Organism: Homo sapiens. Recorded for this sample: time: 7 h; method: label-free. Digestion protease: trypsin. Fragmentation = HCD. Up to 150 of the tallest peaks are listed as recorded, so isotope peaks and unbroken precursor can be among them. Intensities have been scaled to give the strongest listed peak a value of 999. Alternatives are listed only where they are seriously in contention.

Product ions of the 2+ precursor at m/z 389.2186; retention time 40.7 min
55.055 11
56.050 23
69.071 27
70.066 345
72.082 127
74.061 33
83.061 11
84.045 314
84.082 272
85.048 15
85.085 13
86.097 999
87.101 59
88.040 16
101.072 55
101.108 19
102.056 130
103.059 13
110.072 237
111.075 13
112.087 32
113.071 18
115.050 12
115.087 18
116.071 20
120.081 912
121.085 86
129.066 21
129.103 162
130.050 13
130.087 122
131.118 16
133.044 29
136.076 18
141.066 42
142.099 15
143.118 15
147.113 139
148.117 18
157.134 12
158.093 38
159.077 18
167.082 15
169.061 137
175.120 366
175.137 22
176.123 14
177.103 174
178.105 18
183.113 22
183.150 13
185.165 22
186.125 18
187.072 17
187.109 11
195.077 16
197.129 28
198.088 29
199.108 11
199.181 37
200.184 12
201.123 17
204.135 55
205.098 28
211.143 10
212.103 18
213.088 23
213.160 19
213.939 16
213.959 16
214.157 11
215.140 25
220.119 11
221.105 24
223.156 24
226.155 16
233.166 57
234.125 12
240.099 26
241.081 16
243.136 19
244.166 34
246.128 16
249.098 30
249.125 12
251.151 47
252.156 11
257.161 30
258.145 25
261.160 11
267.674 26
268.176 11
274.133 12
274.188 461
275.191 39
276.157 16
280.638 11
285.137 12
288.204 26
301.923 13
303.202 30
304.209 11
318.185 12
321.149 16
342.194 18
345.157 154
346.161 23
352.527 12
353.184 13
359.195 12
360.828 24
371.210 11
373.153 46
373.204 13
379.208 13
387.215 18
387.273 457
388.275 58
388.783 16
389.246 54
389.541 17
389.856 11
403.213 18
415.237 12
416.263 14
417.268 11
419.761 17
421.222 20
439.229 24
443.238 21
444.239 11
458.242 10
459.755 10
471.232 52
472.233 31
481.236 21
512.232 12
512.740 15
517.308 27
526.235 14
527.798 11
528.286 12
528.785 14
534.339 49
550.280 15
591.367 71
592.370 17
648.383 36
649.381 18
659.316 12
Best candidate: EGGFIVR
Match confidence: highly likely, 90%
Other contenders: none found
PTMs: none
Molecular formula: C35H56N10O10
From protein: Tyrosine-protein kinase BTK (BTK, Q06187)
Taxon: Homo sapiens
Observed mass: 776.423 Da
Order not shown by the fragments: none
Ion assignments: 72.082 [imm(V)] | 84.045 [imm(E-H2O)] | 85.048 [imm(E-H2O) isotope] | 86.097 [imm(L/I)] | 87.101 [imm(L/I) isotope] | 102.056 [a1] | 103.059 [a1 isotope] | 112.087 [imm(R-NH3)] | 115.050 [int GG] | 120.081 [imm(F)] | 121.085 [imm(F) isotope] | 158.093 [y1-NH3] | 159.077 [a2] | 169.061 [b2-H2O] | 175.120 [y1] | 176.123 [y1 isotope] | 177.103 [int GF-CO] | 178.105 [int GF-CO isotope] | 185.165 [int IV-CO] | 187.072 [b2] | 205.098 [int GF] | 213.160 [int IV] | 233.166 [int FI-CO] | 257.161 [y2-NH3] | 261.160 [int FI] | 267.674 [y4^2+] | 268.176 [y4^2+ isotope] | 274.188 [y2] | 275.191 [y2 isotope] | 373.153 [b4-H2O] | 387.273 [y3] | 388.275 [y3 isotope] | 534.339 [y4] | 591.367 [y5] | 592.370 [y5 isotope] | 648.383 [y6] | 649.381 [y6 isotope]